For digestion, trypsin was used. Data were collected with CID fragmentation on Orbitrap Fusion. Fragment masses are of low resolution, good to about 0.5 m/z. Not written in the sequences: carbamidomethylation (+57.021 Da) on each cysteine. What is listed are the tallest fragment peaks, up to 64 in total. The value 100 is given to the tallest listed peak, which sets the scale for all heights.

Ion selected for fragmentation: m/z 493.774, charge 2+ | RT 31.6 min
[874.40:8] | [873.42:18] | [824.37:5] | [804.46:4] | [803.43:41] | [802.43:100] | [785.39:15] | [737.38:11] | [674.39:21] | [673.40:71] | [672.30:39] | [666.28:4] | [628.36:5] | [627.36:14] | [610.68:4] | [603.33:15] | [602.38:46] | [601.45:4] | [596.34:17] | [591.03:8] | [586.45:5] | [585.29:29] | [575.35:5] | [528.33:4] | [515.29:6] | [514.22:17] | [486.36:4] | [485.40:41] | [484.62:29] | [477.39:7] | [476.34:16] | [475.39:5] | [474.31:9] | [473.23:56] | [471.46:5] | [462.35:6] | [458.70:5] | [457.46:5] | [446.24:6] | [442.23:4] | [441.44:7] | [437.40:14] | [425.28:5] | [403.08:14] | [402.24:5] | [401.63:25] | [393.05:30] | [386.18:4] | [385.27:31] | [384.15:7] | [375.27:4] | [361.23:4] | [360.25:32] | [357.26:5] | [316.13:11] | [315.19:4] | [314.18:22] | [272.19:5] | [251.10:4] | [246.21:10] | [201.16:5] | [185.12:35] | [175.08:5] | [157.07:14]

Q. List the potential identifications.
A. IAEAELNAR
Assignment confidence: secure

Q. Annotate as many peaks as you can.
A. 802.43: y7 | 673.40: y6 | 473.23: y4 | 602.38: y5 | 803.43: y7 iso1 | 185.12: b2 | 360.25: y3 | 385.27: b4 | 484.62: parent-H2O 2+ | 585.29: y5-NH3 | 401.63: y7 2+ | 314.18: b3 | 674.39: y6 iso1 | 873.42: y8 | 514.22: b5 | 785.39: y7-NH3 | 603.33: y5 iso1 | 627.36: b6 | 157.07: a2 or y1-H2O | 437.40: y8 2+ | 246.21: y2 | 474.31: y4 iso1 | 874.40: y8 iso1 | 515.29: b5 iso1 | 628.36: b6 iso1 | 175.08: y1 | 586.45: y5-NH3 iso1 | 357.26: a4 | 386.18: b4 iso1 | 361.23: y3 iso1

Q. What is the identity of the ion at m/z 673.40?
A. The peak at m/z 673.40 is assigned to y6, which represents the last 6 residues (AELNAR), charge 1+.